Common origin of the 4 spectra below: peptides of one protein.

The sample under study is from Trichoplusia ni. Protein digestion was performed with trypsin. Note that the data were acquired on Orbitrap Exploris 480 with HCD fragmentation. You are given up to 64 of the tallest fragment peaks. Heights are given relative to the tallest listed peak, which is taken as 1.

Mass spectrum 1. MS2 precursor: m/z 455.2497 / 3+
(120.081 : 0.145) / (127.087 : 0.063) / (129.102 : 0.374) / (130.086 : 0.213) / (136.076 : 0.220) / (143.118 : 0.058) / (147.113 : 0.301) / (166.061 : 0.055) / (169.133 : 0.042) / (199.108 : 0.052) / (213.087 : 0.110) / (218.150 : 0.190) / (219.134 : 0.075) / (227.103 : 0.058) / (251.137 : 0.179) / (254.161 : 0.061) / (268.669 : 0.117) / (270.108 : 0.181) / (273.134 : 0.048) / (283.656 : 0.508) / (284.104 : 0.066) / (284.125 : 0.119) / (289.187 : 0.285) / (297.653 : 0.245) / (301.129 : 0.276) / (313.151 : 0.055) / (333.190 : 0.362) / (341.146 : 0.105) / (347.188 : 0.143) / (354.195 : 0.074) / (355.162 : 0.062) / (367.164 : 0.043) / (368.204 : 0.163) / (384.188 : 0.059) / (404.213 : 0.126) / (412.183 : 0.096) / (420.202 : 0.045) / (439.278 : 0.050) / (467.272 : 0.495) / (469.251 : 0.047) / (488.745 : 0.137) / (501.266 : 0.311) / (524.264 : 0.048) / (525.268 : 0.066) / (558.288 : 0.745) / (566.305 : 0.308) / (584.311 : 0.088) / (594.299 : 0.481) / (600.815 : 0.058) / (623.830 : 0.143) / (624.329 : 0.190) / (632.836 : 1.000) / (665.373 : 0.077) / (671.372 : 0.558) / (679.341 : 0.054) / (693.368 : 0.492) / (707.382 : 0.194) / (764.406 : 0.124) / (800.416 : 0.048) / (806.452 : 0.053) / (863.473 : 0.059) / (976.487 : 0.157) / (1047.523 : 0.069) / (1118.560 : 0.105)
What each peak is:
m/z 129.10: y1-H2O
m/z 130.09: y1-NH3
m/z 147.11: y1
m/z 169.13: a2
m/z 199.11: PE-CO internal
m/z 213.09: PD internal
m/z 218.15: y2
m/z 227.10: PE internal
m/z 251.14: y5^2+
m/z 254.16: PR internal
m/z 270.11: GPD internal
m/z 284.13: PDA internal
m/z 289.19: y3
m/z 341.15: NPE internal
m/z 347.19: b6^2+
m/z 355.16: PDAA internal
m/z 368.20: PRN internal
m/z 404.21: y4
m/z 439.28: a4
m/z 467.27: b4
m/z 501.27: y5
m/z 558.29: y6
m/z 584.31: y11^2+
m/z 594.30: PRNPE internal
m/z 623.83: y12-H2O^2+
m/z 624.33: y12-H2O^2+ isotope
m/z 632.84: y12^2+
m/z 665.37: a6
m/z 671.37: y7
m/z 693.37: b6
m/z 707.38: PRNPEL internal
m/z 800.42: y8
m/z 806.45: b7
m/z 863.47: b8
Assignment: VPRNPELGPDAAK
Conf.: 0.99

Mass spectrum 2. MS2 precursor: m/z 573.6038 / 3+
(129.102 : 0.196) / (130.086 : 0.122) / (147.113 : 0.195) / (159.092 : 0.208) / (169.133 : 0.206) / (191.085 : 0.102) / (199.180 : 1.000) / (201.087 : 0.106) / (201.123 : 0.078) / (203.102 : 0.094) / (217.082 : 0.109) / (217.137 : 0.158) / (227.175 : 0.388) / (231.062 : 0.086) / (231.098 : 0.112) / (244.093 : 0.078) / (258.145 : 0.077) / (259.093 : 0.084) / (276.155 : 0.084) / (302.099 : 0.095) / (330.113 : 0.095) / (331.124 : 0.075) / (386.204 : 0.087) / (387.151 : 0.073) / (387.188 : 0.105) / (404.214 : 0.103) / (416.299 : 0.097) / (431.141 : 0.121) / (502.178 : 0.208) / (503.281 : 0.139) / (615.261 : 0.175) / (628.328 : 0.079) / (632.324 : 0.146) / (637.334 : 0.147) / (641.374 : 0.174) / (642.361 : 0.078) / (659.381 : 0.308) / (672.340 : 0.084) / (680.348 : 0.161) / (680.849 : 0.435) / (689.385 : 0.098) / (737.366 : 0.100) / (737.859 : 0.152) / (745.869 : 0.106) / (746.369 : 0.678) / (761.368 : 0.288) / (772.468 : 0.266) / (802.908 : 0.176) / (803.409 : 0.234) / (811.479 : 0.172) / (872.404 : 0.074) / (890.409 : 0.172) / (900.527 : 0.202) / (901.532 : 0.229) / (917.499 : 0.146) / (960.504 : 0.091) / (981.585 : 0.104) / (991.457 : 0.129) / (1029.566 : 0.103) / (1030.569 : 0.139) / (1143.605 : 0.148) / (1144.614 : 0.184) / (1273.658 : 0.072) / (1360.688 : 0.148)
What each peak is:
m/z 129.10: y1-H2O
m/z 130.09: y1-NH3
m/z 147.11: y1
m/z 201.12: a2
m/z 258.15: y2-H2O
m/z 276.16: y2
m/z 386.20: y3-H2O
m/z 387.19: y3-NH3
m/z 404.21: y3
m/z 503.28: y4
m/z 615.26: b6
m/z 632.32: y5
m/z 761.37: y6
m/z 872.40: y7-H2O
m/z 890.41: y7
m/z 991.46: y8
Assignment: IDDAEALTEEEVQEK
Conf.: 0.99

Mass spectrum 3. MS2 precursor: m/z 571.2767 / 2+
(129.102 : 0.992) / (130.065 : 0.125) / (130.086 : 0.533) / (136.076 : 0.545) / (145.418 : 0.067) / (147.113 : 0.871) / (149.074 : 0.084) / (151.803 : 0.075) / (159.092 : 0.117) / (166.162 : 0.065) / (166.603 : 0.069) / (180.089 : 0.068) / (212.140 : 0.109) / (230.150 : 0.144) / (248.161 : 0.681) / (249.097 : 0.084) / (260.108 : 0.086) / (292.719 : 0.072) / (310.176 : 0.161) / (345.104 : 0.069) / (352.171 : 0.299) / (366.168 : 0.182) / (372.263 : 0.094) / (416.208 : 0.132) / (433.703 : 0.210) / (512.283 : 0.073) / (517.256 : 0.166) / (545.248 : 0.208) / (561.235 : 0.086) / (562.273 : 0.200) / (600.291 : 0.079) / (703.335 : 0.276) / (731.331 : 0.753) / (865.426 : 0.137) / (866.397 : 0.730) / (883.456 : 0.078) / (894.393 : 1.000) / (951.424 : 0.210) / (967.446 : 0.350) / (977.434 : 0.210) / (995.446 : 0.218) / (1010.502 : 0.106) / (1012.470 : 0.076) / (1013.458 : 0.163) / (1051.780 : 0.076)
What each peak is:
m/z 129.10: y1-H2O
m/z 130.09: y1-NH3
m/z 136.08: Imm-Y
m/z 147.11: y1
m/z 159.09: Imm-W
m/z 230.15: y2-H2O
m/z 248.16: y2
m/z 260.11: b2
m/z 366.17: b5^2+
m/z 416.21: b3
m/z 517.26: a4
m/z 545.25: b4
m/z 562.27: p-H2O^2+
m/z 600.29: QREW internal
m/z 703.34: a5
m/z 731.33: b5
m/z 865.43: y6-NH3
m/z 866.40: a6
m/z 894.39: b6
m/z 967.45: a7
m/z 977.43: b7-H2O
m/z 995.45: b7
m/z 1010.50: y7
Assignment: MQREWYTK
Conf.: 0.99

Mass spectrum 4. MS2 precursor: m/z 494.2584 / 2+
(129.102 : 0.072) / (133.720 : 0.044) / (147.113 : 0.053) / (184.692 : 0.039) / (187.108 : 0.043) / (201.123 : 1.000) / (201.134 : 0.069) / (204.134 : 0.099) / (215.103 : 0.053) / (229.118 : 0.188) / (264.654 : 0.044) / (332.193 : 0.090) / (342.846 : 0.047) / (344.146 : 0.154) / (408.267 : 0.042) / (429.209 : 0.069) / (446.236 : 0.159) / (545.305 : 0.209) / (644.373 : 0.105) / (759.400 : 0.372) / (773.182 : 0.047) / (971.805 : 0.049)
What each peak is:
m/z 129.10: y1-H2O
m/z 147.11: y1
m/z 187.11: y2-NH3
m/z 201.12: a2
m/z 204.13: y2
m/z 215.10: DV internal
m/z 229.12: b2
m/z 332.19: y4
m/z 344.15: b3
m/z 429.21: y5-NH3
m/z 446.24: y5
m/z 545.31: y6
m/z 644.37: y7
m/z 759.40: y8
Assignment: DIDVVNGAGK
Conf.: 0.99

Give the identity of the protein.
Chromatin-remodeling complex ATPase chain Iswi isoform X1 (LOC113508326, A0A7E5X3T9).

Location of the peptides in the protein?
MQREWYTK (372-379), DIDVVNGAGK (384-393), VPRNPELGPDAAK (759-771), IDDAEALTEEEVQEK (780-794).

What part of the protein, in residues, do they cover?
The covered part amounts to 46 of 1027 residues (4%).